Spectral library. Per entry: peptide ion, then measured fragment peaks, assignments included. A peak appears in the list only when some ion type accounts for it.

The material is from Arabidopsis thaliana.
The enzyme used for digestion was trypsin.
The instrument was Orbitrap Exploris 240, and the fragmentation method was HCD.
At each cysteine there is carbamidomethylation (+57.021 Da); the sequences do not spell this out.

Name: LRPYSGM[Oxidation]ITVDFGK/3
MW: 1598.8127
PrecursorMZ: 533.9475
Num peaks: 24
120.081 747 imm. F
129.103 629 y1-H2O
130.087 199 y1-NH3
136.076 721 imm. Y
147.113 406 y1
173.129 255 internal-TV-CO
175.119 192 b3-H2O^2
197.129 483 internal-IT-H2O
201.124 199 internal-TV
204.135 362 y2
215.140 617 internal-IT
253.167 298 b2-NH3
270.193 156 b2
337.687 155 b6^2
351.205 583 y3
411.206 190 b7^2
466.230 382 y4
512.614 271 precursor-CH4SO^3
565.301 427 y5
666.347 747 y6
674.364 999 b6
757.401 168 b7-CH4SO
779.434 304 y7
821.402 597 b7
Confidence in the match: 0.99